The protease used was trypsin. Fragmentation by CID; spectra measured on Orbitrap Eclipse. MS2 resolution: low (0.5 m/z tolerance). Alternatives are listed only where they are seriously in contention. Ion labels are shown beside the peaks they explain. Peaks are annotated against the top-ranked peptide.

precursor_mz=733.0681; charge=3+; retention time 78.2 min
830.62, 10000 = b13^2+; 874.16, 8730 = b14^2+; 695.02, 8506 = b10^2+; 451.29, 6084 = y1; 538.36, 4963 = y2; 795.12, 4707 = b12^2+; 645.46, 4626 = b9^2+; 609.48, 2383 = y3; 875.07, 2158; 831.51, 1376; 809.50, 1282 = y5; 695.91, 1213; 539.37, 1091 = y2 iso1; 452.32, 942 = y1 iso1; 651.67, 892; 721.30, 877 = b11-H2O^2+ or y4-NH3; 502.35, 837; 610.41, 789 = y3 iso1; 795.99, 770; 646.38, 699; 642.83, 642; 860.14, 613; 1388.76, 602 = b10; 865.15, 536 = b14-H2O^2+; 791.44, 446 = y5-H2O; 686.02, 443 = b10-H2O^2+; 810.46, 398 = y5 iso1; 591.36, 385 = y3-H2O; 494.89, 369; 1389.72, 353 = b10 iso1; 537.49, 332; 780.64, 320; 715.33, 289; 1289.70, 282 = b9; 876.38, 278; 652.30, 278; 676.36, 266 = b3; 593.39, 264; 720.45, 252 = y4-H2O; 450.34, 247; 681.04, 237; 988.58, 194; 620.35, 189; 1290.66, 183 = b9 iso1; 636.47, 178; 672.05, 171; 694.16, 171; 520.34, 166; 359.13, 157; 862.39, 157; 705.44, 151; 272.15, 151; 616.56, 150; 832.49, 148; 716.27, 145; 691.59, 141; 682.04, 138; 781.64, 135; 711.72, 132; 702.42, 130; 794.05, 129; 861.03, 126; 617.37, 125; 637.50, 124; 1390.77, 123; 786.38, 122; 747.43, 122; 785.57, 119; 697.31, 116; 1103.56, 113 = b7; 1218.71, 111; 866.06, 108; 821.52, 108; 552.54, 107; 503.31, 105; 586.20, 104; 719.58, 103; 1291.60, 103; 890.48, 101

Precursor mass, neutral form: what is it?
2196.182 Da [(m/z − 1.00728) × 3].

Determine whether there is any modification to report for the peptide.
Yes. To report: a TMTpro tag on the N-terminus and a TMTpro tag on K15.

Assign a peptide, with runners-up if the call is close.
[TMTpro]-ELEAQLDDAVAEASK[TMTpro], 0.99

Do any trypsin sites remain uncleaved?
The peptide contains none.

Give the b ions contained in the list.
b3, b7, b9, b10, b12, b13 and b14.

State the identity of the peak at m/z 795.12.
Ion b12^2+ is the peak at m/z 795.12: the first 12 residues (ELEAQLDDAVAE), charge 2+.